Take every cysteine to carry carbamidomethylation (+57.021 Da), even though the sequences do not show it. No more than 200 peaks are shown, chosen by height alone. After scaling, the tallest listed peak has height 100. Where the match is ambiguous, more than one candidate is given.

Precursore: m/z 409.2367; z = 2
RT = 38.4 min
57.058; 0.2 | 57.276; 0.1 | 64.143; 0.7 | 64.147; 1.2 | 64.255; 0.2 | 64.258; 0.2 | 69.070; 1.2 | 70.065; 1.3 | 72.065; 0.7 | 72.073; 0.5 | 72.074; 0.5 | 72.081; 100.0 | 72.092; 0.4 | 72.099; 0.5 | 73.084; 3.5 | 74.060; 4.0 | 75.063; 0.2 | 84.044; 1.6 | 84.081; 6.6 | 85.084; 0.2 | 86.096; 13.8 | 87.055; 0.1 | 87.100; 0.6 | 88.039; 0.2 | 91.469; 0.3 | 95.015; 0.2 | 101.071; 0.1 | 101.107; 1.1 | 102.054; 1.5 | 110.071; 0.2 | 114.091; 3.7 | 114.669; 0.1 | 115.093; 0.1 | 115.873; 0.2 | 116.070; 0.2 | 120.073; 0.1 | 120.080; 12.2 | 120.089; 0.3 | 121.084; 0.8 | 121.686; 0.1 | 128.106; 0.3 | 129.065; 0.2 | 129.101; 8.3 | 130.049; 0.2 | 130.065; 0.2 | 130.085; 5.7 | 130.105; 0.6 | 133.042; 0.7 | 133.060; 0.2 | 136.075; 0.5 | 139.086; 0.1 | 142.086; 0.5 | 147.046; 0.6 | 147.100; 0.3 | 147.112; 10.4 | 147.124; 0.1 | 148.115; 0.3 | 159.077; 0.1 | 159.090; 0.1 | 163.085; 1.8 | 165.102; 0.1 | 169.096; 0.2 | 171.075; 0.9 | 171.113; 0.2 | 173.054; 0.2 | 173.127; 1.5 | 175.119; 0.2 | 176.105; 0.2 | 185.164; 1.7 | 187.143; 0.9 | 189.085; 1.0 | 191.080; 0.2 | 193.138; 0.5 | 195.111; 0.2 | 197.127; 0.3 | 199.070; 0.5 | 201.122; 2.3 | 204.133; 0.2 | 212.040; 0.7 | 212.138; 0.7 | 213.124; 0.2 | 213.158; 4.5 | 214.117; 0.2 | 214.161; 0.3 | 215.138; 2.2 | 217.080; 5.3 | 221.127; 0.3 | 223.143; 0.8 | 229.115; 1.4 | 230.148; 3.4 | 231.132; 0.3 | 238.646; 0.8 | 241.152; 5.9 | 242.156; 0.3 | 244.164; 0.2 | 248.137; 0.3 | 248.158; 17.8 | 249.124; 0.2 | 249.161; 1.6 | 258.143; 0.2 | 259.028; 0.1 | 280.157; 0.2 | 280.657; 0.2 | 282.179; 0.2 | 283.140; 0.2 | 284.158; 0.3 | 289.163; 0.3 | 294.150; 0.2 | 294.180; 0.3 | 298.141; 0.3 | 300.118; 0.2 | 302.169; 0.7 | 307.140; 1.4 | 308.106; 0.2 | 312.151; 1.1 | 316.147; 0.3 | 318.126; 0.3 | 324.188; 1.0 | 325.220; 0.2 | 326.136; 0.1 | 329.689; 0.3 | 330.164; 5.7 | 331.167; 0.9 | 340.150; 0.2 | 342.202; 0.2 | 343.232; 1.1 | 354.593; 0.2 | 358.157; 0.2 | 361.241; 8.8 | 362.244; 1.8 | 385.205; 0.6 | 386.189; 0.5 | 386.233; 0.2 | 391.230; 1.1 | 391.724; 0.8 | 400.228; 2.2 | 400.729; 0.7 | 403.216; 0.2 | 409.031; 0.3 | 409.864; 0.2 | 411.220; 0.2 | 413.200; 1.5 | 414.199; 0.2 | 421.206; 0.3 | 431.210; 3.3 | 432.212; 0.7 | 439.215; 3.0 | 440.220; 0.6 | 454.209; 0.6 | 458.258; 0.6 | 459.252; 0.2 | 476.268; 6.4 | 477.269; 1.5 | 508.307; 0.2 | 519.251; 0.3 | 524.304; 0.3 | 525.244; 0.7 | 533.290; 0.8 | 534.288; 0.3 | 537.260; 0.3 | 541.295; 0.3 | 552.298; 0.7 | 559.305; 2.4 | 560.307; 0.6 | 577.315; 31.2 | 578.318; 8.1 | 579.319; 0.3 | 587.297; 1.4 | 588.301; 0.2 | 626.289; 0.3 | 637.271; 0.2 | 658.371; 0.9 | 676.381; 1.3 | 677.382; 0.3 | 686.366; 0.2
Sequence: [Formyl]-LVTDLTK [strong]
Mods: formylation on the N-terminus
Monoisotopic mass: 816.4593 Da
Error: -0.5 ppm
Matched intensity: 83%
Neutral mass: 816.459 Da
Assigned peaks: 72.081 Imm-V, 577.315 y5, 248.158 y2, 86.096 Imm-L/I, 147.112 y1, 361.241 y3, 129.101 y1-H2O, 578.318 y5 13C, 84.081 Imm-K-NH3, 476.268 y4, 241.152 b2, 130.085 y1-NH3, 330.164 int. TDL, 217.080 int. TD, 213.158 a2, 74.060 Imm-T, 114.091 a1, 73.084 Imm-V 13C, 230.148 y2-H2O, 431.210 int. TDLT, 439.215 b4-H2O, 559.305 y5-H2O, 201.122 int. VT, 215.138 int. LT, 400.228 precursor-H2O 2+, 362.244 y3 13C, 249.161 y2 13C, 477.269 y4 13C, 173.127 int. VT-CO, 229.115 int. DL, 676.381 y6, 101.107 Imm-K, 343.232 y3-H2O, 312.151 int. TDL-H2O, 324.188 b3-H2O, 189.085 int. TD-CO, 331.167 int. TDL 13C, 658.371 y6-H2O, 187.143 int. LT-CO, 223.143 b2-H2O, 552.298 b5-H2O, 400.729 precursor-H2O 2+ 13C, 432.212 int. TDLT 13C, 440.220 b4-H2O 13C, 560.307 y5-H2O 13C, 87.100 Imm-L/I 13C, 458.258 y4-H2O, 199.070 int. TD-H2O, 142.086 b1, 197.127 int. LT-H2O, 148.115 y1 13C, 242.156 b2 13C, 289.163 y5 2+, 579.319 y5 13C2, 677.382 y6 13C, 214.161 a2 13C, 316.147 int. VTD, 329.689 y6-H2O 2+, 231.132 y2-NH3, 88.039 Imm-D, 280.157 y5-H2O 2+, 342.202 b3, 75.063 Imm-T 13C, 85.084 Imm-K-NH3 13C, 115.093 a1 13C

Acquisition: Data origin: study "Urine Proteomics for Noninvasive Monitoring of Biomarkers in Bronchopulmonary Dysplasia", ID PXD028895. The sample comes from Homo sapiens. Sample conditions: material: urine; time: within 72 hours of birth; extract: MStern Blotting tryptic digest. Proteolysis: trypsin. For these measurements the instrument was Q Exactive and fragmentation was done by HCD.